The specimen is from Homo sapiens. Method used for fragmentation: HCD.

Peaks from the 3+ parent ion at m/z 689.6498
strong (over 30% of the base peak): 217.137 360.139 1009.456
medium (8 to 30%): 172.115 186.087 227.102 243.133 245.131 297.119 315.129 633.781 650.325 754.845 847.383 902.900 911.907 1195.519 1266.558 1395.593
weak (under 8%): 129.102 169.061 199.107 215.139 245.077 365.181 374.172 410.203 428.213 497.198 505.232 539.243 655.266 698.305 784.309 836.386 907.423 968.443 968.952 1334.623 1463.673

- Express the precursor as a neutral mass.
  2065.928 Da, which is the difference m/z − 1.00728 multiplied by 3.

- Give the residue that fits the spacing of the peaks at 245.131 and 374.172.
  Peak-to-peak difference 129.041; matches glutamate (E), residue mass 129.043.

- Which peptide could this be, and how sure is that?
  MLEGQLEAGEPKEGTHPED 99%

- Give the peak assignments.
  360.139: y3
497.198: y4
655.266: y6
784.309: y7
1009.456: y9
505.232: y9(2+)
1195.519: y11
1266.558: y12
633.781: y12(2+)
1395.593: y13
698.305: y13(2+)
754.845: y14(2+)
847.383: y16(2+)
911.907: y17(2+)
968.443: y18(2+)
245.131: b2
374.172: b3
245.077: y2-H2O
902.900: y17-H2O(2+)
217.137: a2
186.087: internal-GQ
199.107: internal-EP-CO
215.139: internal-LE-CO
227.102: internal-EP
243.133: internal-LE
297.119: internal-EGQ-H2O
315.129: internal-EGQ
428.213: internal-LEGQ
650.325: internal-PKEGTH
968.952: y18(2+)+i

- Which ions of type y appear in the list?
  y3, y4, y6, y7, y9, y11, y12, y13, y14, y16, y17 and y18.

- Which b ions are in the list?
  b2 and b3.

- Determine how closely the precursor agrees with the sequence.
  The calculated m/z is 689.6494, so the error is +0.6 ppm.